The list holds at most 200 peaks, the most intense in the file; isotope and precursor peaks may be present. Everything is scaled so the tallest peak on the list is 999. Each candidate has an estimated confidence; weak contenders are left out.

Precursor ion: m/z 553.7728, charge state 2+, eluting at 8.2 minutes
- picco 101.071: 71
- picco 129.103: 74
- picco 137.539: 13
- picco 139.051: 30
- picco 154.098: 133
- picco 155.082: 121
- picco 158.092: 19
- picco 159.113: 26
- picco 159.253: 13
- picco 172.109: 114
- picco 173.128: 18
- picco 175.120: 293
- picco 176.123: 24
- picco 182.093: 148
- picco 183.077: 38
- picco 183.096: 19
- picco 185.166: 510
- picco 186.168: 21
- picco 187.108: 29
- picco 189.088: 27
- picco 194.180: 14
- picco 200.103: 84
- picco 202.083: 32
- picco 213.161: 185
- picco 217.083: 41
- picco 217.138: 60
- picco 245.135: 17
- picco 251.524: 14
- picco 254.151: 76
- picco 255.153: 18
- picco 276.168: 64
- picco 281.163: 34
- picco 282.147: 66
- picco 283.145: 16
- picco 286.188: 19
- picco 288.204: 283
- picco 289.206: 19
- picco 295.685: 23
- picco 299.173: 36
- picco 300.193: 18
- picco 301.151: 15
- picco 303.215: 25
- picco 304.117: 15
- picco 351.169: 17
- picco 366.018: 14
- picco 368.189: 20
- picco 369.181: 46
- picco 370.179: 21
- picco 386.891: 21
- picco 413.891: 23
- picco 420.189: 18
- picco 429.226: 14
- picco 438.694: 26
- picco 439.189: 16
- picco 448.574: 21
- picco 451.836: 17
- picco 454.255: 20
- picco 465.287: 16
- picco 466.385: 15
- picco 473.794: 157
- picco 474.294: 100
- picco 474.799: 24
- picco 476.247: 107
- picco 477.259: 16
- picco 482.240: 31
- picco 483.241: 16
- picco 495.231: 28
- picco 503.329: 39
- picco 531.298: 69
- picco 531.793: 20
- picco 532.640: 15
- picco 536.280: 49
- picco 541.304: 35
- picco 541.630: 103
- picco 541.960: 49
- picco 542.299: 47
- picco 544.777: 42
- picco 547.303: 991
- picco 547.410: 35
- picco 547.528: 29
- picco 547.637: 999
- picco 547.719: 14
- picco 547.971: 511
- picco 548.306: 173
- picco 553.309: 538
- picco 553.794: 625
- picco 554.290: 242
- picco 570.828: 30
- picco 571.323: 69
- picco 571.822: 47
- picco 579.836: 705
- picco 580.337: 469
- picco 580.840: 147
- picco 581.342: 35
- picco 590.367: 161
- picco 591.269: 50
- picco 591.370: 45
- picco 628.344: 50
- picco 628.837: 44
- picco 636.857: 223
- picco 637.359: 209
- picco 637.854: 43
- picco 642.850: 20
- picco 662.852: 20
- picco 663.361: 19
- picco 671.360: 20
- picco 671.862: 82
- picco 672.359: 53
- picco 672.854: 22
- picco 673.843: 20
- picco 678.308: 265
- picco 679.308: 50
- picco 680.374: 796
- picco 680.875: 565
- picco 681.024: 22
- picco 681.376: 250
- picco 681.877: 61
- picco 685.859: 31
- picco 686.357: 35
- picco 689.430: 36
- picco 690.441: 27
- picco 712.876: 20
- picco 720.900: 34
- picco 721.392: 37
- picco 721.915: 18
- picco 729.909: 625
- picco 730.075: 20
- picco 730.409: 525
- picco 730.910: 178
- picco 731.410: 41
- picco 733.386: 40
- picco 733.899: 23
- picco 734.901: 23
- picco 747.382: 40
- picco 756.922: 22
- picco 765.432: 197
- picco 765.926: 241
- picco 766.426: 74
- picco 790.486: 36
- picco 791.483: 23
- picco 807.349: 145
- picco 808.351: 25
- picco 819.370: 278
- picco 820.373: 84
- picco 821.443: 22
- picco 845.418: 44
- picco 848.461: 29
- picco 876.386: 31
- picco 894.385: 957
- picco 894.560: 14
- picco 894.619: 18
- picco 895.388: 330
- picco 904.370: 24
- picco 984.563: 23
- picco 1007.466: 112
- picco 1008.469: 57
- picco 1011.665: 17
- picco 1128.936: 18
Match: VLSESDAETR [99%]
Mods: none
Molecular formula: C44H75N13O20
Calculated monoisotopic mass: 1105.5251 Da
Share of listed intensity explained: 19%
Backbone bonds with an ion: 8 of 9
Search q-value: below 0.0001
Residues the ladder does not order: A7-E8
Peak annotations:
- y1-NH3+, 158.092
- y1+, 175.120
- y1+ M+1, 176.123
- a2+, 185.166
- a2+ M+1, 186.168
- b2+, 213.161
- y2+, 276.168
- b3+, 300.193
- int(SES), 304.117
- y8-H2O++, 438.694
- y4+, 476.247
- y9-H2O++, 495.231
- y5+, 591.269
- y6+, 678.308
- y6+ M+1, 679.308
- y7+, 807.349
- y7+ M+1, 808.351
- y8+, 894.385
- y8+ M+1, 895.388
- y9+, 1007.466
- y9+ M+1, 1008.469
Likely interfering peptide: QAVSNPDRTVSSIKR/3 at m/z 553.31, with b2+ 200.103, b3+ 299.173, y2+ 303.215, y4+ 503.329, y5+ 590.367, y6+ 689.430, y7+ 790.486

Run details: Sample species: Acididesulfobacillus acetoxydans. Conditions of this sample: strain: DSM 29876; material: cells; medium: anoxic basal medium with glycerol and yeast extract; time: mid-exponential phase; treatment: nitrate as electron acceptor (20 mM nitrate). Peptides were produced with trypsin as the protease. Instrument used: Orbitrap Exploris 480. Fragmentation used: HCD.